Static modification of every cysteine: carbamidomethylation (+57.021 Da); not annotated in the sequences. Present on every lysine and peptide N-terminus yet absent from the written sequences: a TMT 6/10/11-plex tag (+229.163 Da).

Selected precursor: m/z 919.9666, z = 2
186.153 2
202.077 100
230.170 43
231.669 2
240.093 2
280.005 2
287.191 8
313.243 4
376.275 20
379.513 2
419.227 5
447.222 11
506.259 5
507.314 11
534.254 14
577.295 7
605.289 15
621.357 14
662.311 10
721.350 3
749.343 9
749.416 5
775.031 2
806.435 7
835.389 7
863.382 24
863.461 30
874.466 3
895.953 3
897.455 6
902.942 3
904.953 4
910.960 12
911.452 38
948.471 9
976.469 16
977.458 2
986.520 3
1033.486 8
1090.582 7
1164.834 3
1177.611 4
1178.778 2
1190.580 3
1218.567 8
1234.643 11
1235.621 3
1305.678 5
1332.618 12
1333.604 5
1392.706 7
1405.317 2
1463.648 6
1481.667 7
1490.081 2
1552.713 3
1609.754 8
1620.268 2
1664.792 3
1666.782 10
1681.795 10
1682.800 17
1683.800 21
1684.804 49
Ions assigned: 230.170 [whole tag]; 911.452 [parent-NH3(2+)]; 863.461 [y6]; 863.382 [b7]; 376.275 [y1]; 976.469 [b8]; 605.289 [b4]; 534.254 [b3]; 621.357 [y3]; 910.960 [parent-H2O(2+)]; 1332.618 [b12]; 447.222 [b2]; 507.314 [y2]; 1234.643 [y10]; 662.311 [b5]; 948.471 [a8]; 749.343 [b6]; 1218.567 [b11]; 1033.486 [b9]; 287.191 [b1]; 577.295 [a4]; 835.389 [a7]; 806.435 [y5]; 1392.706 [y12]; 1090.582 [y8]; 1463.648 [b13]; 1305.678 [y11]; 749.416 [y4]; 506.259 [a3]; 419.227 [a2]; 1177.611 [y9]; 721.350 [a6]; 1190.580 [a11]
Proposed sequence: GCSAGSNIGGQNMK
Chance of being right: 0.99
Alternative assignments: none found
Molecular formula: C68[13C]8H129N21[15N]2O25S2
Calculated mass: 1837.9180 Da
Explained intensity: 58%
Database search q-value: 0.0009
Neutral mass: 1837.919 Da
Peptide ends: one end was not made by the enzyme

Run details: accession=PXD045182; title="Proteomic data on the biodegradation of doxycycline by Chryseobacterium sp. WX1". The sample comes from Chryseobacterium sp. P567. Sample details: strain: WX1; material: cells; time: 24 h; medium: doxycycline degradation medium. The proteins had been digested by trypsin. Fragmentation was carried out by HCD, with Orbitrap Exploris 480 as the instrument.